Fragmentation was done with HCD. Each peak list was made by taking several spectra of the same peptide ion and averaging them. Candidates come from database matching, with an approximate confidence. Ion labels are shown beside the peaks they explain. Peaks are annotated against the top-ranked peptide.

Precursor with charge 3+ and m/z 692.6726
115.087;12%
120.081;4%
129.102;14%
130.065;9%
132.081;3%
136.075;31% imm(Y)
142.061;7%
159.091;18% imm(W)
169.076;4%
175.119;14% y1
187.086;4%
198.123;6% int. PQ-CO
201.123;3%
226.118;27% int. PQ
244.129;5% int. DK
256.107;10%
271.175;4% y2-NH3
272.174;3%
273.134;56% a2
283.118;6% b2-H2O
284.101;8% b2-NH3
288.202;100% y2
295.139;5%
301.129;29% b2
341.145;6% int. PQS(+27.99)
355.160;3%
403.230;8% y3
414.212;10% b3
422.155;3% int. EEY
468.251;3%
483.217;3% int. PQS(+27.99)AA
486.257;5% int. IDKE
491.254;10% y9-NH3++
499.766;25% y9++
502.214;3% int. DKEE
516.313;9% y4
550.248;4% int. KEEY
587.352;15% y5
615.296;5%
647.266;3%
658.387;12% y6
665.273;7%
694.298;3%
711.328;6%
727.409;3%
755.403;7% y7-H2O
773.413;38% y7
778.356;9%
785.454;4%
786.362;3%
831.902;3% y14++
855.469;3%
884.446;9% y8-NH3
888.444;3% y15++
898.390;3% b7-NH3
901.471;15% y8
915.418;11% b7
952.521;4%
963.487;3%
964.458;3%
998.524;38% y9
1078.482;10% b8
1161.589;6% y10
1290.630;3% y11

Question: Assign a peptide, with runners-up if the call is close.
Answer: NWIDKEEYPQS(+27.99)AAIDLR
Certainty: 99%

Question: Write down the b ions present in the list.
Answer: b2, b3, b7 and b8.

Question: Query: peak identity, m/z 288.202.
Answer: The signal at m/z 288.202 is annotated y2: the last 2 residues (LR), charge 1+.